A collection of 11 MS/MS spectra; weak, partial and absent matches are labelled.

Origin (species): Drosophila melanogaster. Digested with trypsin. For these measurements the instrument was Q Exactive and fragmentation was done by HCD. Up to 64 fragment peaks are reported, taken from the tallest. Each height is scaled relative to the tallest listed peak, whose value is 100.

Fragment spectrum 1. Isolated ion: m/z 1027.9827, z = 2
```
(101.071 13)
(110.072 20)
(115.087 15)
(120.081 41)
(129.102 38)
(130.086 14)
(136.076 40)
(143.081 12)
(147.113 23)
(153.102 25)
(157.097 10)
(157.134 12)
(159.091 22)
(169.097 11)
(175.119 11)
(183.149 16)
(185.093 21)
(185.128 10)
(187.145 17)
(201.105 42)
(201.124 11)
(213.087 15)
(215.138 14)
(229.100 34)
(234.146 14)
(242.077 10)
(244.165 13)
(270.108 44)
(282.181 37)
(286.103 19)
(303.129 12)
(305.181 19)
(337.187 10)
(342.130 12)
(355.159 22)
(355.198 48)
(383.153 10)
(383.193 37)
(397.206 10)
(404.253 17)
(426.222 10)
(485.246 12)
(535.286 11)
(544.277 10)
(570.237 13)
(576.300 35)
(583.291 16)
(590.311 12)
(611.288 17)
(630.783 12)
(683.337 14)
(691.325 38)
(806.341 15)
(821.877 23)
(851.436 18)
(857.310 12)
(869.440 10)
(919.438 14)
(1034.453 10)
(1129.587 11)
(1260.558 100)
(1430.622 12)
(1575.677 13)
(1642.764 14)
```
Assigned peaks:
  147.113 y1
  305.181 y3
  404.253 y4
  576.300 y6
  691.325 y7
  919.438 y9
  1260.558 y12
  630.783 y12²⁺
  821.877 y16²⁺
  185.128 b2
  282.181 b3
  129.102 y1-H2O
  130.086 y1-NH3
  201.124 y2-NH3
  157.134 a2
  270.108 int. PDG
  342.130 int. PED
  383.193 int. PDGL
  397.206 int. GLPE
  570.237 int. PEDID
  611.288 int. PMPDGL
Match: ALPMPDGLPEDIDN(deam)GDVSAK
Confidence: confident
Molecular formula: C87H139N21O34S
Bond coverage: 10 of 19
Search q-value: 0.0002
Residues the ladder does not order: A1-L2, P5-L8, P9-D11, I12-D13, G15-D16, S18-A19

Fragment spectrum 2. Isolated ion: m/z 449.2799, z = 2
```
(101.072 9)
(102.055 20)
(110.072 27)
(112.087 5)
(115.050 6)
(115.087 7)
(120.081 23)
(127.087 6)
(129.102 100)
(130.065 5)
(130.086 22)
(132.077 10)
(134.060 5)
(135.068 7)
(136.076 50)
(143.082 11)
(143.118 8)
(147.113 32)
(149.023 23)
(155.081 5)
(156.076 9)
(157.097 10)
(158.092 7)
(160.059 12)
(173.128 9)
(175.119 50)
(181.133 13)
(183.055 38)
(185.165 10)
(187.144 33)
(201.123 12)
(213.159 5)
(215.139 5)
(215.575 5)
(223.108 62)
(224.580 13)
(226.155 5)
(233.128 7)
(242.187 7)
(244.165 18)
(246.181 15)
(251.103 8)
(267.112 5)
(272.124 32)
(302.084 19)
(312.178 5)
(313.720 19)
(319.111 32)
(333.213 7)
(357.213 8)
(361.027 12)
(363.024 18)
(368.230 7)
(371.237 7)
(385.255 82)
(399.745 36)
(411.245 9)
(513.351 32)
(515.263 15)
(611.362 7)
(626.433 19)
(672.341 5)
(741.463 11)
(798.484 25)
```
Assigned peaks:
  175.119 y1
  385.255 y3
  513.351 y4
  626.433 y5
  313.720 y5²⁺
  741.463 y6
  371.237 y6²⁺
  798.484 y7
  399.745 y7²⁺
  157.097 b2
  272.124 b3
  158.092 y1-NH3
  368.230 y3-NH3
  129.102 a2
  357.213 int. DLK
  112.087 imm R-NH3
Match: VGDLKPLR
Confidence: confident
Molecular formula: C40H72N12O11
Bond coverage: 6 of 7
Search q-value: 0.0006
Residues the ladder does not order: P6-L7

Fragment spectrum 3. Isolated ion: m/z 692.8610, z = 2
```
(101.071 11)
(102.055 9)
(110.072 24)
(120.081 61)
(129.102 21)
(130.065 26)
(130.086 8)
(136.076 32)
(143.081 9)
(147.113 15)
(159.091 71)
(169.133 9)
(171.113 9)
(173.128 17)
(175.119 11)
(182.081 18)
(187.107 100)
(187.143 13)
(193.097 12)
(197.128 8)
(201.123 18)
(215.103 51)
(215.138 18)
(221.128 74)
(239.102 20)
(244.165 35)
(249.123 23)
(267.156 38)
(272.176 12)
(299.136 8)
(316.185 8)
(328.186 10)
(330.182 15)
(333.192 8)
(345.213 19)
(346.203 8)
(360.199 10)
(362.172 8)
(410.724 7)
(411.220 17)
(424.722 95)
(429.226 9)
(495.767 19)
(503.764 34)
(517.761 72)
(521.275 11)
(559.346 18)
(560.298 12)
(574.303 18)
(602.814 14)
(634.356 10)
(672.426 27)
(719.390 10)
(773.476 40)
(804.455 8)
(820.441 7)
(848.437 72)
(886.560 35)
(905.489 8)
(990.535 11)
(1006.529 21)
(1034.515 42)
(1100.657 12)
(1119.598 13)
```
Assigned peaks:
  147.113 y1
  333.192 y2
  521.275 y4
  634.356 y5
  804.455 y7
  249.123 b2
  129.102 y1-H2O
  130.086 y1-NH3
  221.128 a2
  102.055 imm E
  120.081 imm F
  159.091 imm W
Match: TFETTGIISTWK isolated at M+1
Confidence: likely

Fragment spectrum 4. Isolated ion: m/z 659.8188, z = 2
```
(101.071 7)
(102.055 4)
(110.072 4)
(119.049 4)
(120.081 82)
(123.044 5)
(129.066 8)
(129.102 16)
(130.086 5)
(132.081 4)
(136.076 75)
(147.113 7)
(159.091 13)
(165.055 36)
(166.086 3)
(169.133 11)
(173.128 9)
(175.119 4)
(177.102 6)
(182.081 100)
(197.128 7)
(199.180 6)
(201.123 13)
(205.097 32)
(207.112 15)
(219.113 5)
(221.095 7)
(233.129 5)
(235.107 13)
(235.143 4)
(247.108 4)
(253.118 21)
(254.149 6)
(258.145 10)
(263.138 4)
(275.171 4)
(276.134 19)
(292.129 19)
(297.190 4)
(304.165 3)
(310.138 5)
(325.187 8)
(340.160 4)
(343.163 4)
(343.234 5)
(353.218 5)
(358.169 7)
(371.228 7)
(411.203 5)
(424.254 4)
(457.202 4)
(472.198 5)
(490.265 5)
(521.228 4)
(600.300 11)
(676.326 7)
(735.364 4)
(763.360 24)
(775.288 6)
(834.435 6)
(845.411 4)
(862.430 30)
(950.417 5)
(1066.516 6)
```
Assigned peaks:
  182.081 y1
  253.118 y2
  310.138 y3
  457.202 y4
  358.169 b3
  600.300 b5
  763.360 b6
  862.430 b7
  1066.516 b9
  235.107 y2-H2O
  292.129 y3-H2O
  340.160 b3-H2O
  845.411 b7-NH3
  735.364 a6
  834.435 a7
  101.071 int. GA-CO
  129.066 int. GA
  177.102 int. FG-CO
  205.097 int. FG
  235.143 int. YV-CO
  263.138 int. YV
  276.134 int. FGA
  304.165 int. VFG
  343.163 int. NDL
  102.055 imm E
  120.081 imm F
  136.076 imm Y
Match: KNDLEYVFGAY
Confidence: confident
Molecular formula: C62H87N13O19
Bond coverage: 7 of 10
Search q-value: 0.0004
Residues the ladder does not order: K1-D3, L4-E5

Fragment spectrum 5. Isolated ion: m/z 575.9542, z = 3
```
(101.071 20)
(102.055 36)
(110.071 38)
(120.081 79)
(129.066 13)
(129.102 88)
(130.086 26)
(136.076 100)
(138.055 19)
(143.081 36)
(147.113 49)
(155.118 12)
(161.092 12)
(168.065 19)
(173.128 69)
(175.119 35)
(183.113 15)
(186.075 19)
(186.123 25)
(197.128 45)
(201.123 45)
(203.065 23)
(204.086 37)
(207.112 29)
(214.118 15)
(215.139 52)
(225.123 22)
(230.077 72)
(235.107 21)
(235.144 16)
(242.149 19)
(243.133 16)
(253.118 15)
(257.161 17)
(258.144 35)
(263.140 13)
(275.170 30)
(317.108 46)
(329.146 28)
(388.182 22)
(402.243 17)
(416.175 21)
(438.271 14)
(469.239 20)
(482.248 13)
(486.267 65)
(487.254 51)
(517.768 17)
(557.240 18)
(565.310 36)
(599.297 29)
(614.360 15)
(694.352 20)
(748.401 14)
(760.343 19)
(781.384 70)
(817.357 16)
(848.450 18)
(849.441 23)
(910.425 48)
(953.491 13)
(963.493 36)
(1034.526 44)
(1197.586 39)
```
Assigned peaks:
  147.113 y1
  275.170 y2
  486.267 y4
  614.360 y5
  963.493 y8
  482.248 y8²⁺
  1034.526 y9
  517.768 y9²⁺
  1197.586 y10
  599.297 y10²⁺
  201.123 b2
  129.102 y1-H2O
  130.086 y1-NH3
  257.161 y2-H2O
  258.144 y2-NH3
  469.239 y4-NH3
  183.113 b2-H2O
  173.128 a2
  317.108 int. SDN
  329.146 int. DNV
  416.175 int. SDNV
  101.071 imm Q
  120.081 imm F
  136.076 imm Y
Match: LSDNVYAN(deam)SFKPNQK
Confidence: probable
Molecular formula: C76H116N20O26
Bond coverage: 8 of 14
Residues the ladder does not order: L1-S2, D3-V5, N8-F10, P12-N13

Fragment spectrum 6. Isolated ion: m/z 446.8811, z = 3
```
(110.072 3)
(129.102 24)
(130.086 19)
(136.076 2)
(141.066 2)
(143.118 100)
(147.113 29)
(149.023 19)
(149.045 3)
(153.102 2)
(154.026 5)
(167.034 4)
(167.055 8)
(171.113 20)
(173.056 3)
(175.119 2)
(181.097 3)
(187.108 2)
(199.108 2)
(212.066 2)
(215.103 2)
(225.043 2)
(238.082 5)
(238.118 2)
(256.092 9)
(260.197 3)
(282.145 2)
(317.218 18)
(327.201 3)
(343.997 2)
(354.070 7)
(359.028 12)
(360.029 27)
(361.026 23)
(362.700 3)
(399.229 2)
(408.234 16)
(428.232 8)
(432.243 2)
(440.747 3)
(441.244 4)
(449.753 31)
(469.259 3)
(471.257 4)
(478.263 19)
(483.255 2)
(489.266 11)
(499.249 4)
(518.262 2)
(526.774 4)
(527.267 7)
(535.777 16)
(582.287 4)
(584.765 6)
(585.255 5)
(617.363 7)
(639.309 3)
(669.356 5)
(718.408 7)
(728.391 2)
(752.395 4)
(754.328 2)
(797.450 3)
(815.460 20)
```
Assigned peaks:
  147.113 y1
  260.197 y2
  317.218 y3
  432.243 y4
  489.266 y5
  617.363 y6
  718.408 y7
  815.460 y8
  408.234 y8²⁺
  584.765 y11²⁺
  171.113 b2
  129.102 y1-H2O
  130.086 y1-NH3
  471.257 y5-H2O
  797.450 y8-H2O
  399.229 y8-H2O²⁺
  449.753 y9-H3PO4²⁺
  478.263 y10-H3PO4²⁺
  535.777 y11-H3PO4²⁺
  153.102 b2-H2O
  752.395 b8-H3PO4
  143.118 a2
  173.056 int. DG
  181.097 int. PT-H2O
  187.108 int. VD-CO
  199.108 int. PT
  215.103 int. VD
  327.201 int. PTK
  354.070 int. DGT(ph)
  499.249 int. PTKGD
Match: AVDGT(ph)PTKGDGLK
Confidence: confident
Molecular formula: C53H92N15O23P
Bond coverage: 9 of 12
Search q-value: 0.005
Residues the ladder does not order: A1-V2, D3-T5

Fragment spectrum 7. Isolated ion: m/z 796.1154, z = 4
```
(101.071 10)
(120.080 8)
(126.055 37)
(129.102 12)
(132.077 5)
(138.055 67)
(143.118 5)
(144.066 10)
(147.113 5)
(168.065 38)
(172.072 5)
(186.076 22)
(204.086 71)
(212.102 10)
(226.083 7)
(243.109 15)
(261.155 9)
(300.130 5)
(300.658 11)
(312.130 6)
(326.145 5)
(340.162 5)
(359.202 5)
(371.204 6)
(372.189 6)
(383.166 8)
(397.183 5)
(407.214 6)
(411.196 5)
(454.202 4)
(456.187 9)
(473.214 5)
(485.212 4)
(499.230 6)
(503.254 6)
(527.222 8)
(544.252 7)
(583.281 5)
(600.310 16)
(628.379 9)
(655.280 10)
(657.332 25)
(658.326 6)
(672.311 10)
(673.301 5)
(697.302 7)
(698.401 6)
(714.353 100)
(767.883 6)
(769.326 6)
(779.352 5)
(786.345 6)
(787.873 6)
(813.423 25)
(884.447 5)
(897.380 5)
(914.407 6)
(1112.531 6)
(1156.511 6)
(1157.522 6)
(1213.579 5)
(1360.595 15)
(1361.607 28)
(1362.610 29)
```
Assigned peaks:
  147.113 y1
  261.155 y2
  503.254 y4
  600.310 y5
  300.658 y5²⁺
  657.332 y6
  714.353 y7
  813.423 y8
  407.214 y8²⁺
  884.447 y9
  1112.531 y13
  1213.579 y14
  473.214 b5
  544.252 b6
  672.311 b7
  786.345 b8
  914.407 b9
  1156.511 b11
  129.102 y1-H2O
  371.204 y3-H2O
  372.189 y3-NH3
  583.281 y5-NH3
  456.187 b5-NH3
  527.222 b6-NH3
  655.280 b7-NH3
  769.326 b8-NH3
  897.380 b9-NH3
  172.072 int. GGG
  212.102 int. GGP
  243.109 int. GGGA
  326.145 int. GGPN
  340.162 int. PNQ
  397.183 int. GPNQ
  411.196 int. PNAQ
  454.202 int. PNQN
  485.212 int. QNQN
  101.071 imm Q
  120.080 imm F
  1157.522 b11 13C
Match: FGGPNAQNQNQNQNQN(deam)GGVTGGGGAVGGPNQNK
Confidence: possible
Also possible: FGGPNAQNQNQNQN(deam)QNGGVTGGGGAVGGPNQNK, unlikely; FGGPNAQNQNQN(deam)QNQNGGVTGGGGAVGGPNQNK, unlikely

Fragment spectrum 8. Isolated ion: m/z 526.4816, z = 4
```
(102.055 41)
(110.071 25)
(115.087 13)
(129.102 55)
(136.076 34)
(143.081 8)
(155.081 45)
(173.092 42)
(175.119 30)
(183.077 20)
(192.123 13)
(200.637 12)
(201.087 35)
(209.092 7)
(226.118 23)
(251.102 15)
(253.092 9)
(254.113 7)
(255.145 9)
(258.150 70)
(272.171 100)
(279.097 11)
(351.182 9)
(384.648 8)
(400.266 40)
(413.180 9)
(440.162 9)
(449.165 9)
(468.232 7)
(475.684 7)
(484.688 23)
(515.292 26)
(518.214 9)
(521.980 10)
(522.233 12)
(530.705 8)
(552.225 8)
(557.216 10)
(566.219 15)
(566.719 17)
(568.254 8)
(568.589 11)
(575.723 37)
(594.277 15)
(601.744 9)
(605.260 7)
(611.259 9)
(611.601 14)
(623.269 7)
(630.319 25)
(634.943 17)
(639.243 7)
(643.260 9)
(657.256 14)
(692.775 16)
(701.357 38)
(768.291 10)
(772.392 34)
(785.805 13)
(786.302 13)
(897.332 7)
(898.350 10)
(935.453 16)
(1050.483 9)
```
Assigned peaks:
  175.119 y1
  272.171 y2
  400.266 y3
  200.637 y3²⁺
  515.292 y4
  258.150 y4²⁺
  630.319 y5
  701.357 y6
  351.182 y6²⁺
  772.392 y7
  935.453 y8
  468.232 y8²⁺
  1050.483 y9
  594.277 y10²⁺
  568.254 y14³⁺
  634.943 y16³⁺
  201.087 b2
  255.145 y2-NH3
  192.123 y3-NH3²⁺
  183.077 b2-H2O
  254.113 b3-H2O
  898.350 b8-H2O
  518.214 b9-H2O²⁺
  575.723 b10-H2O²⁺
  657.256 b11-H2O²⁺
  692.775 b12-H2O²⁺
  785.805 b14-H2O²⁺
  786.302 b14-NH3²⁺
  102.055 a1
  173.092 a2
  521.980 precursor-H2O⁴⁺
  115.087 int. AA-CO
  143.081 int. AA
  251.102 int. DY-CO
  253.092 int. N(deam)H
  279.097 int. DY
  110.071 imm H
  136.076 imm Y
  522.233 precursor-H2O⁴⁺ 13C
  568.589 y14³⁺ 13C
Match: EAAEEDRN(deam)HDYAADDKPR
Confidence: likely
Also possible: EAAEEDR(cit)NHDYAADDKPR, unlikely
The fragments leave the site open.

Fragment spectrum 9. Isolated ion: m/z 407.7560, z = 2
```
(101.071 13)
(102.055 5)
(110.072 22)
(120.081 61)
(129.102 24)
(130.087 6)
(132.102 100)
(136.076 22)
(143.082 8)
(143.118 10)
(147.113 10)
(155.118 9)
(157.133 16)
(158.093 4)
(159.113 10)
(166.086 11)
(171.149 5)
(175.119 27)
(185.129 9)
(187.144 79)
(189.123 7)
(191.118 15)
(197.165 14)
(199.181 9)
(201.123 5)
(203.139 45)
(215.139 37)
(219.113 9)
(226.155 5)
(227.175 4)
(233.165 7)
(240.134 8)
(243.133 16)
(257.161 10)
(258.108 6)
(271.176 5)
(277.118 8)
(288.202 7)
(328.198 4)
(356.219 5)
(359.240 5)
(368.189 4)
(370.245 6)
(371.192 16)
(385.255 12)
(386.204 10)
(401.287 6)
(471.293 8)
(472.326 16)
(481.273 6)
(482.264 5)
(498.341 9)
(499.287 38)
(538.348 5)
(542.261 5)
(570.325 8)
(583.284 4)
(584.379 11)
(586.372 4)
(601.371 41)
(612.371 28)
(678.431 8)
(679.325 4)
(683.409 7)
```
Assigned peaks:
  132.102 y1
  203.139 y2
  257.161 b2
  386.204 b3
  499.287 b4
  612.371 b5
  683.409 b6
  185.129 y2-H2O
  240.134 b2-NH3
  368.189 b3-H2O
  481.273 b4-H2O
  482.264 b4-NH3
  471.293 a4
  584.379 a5
  356.219 int. ELI
  371.192 int. QEL
  101.071 imm Q
  102.055 imm E
Match: KQELIAL
Confidence: probable
Molecular formula: C37H67N9O11
Bond coverage: 5 of 6
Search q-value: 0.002
Residues the ladder does not order: K1-Q2

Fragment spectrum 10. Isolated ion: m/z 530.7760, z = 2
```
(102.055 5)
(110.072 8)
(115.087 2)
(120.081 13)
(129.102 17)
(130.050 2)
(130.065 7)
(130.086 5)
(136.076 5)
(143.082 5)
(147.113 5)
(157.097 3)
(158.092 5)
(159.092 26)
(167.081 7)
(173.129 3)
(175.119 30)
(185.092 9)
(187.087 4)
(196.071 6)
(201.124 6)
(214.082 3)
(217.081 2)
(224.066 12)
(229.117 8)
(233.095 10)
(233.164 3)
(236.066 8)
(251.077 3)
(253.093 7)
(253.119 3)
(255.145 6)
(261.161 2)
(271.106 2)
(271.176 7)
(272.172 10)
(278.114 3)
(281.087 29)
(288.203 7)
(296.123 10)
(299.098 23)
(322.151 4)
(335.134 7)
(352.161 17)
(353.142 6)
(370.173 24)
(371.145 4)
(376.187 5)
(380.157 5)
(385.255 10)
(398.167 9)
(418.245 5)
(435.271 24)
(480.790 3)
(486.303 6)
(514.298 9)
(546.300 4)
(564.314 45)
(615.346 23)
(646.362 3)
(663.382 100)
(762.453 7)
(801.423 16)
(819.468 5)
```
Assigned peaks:
  175.119 y1
  288.203 y2
  435.271 y3
  564.314 y4
  663.382 y5
  762.453 y6
  819.468 y7
  299.098 b4
  398.167 b5
  158.092 y1-NH3
  271.176 y2-NH3
  418.245 y3-NH3
  546.300 y4-H2O
  646.362 y5-NH3
  224.066 b3-H2O
  281.087 b4-H2O
  380.157 b5-H2O
  214.082 a3
  271.106 a4
  370.173 a5
  129.102 int. GV-CO
  157.097 int. GV
  201.124 int. VE-CO
  229.117 int. VE
  233.164 int. FL-CO
  261.161 int. FL
  376.187 int. VEF
  102.055 imm E
  120.081 imm F
Match: D(-h2o)GSGVVEFLR
Confidence: likely
Also possible: DGS(-h2o)GVVEFLR, unlikely
The fragments leave the site open.

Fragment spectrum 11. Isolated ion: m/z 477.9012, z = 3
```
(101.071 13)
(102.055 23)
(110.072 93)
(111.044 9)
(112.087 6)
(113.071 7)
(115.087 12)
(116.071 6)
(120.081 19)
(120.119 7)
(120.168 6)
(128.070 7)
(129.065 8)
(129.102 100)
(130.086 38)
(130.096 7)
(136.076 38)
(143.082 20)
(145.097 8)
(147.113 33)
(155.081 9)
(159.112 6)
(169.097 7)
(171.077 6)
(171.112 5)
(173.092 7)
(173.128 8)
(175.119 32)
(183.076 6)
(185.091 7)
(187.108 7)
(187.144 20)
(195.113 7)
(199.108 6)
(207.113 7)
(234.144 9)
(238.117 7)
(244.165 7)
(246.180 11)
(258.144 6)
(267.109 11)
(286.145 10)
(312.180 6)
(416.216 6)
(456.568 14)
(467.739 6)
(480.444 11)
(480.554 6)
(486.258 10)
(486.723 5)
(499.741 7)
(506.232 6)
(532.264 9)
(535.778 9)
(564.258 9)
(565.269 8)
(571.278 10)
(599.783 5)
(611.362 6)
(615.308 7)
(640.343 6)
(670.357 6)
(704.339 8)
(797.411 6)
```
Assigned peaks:
  147.113 y1
  234.144 y2
  571.278 y5
  286.145 y5²⁺
  670.357 y6
  486.258 b4
  615.308 b5
  499.741 b8²⁺
  564.258 b9²⁺
  599.783 b10²⁺
  129.102 y1-H2O
  130.086 y1-NH3
  416.216 y4-H2O
  797.411 b7-CH4SO
  456.568 precursor-CH4SO³⁺
  102.055 imm E
  110.072 imm H
  112.087 imm R-NH3
Match: SRLEEM(ox)VHEASK
Confidence: confident
Molecular formula: C58H98N18O22S
Bond coverage: 8 of 11
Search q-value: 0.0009
Residues the ladder does not order: S1-E4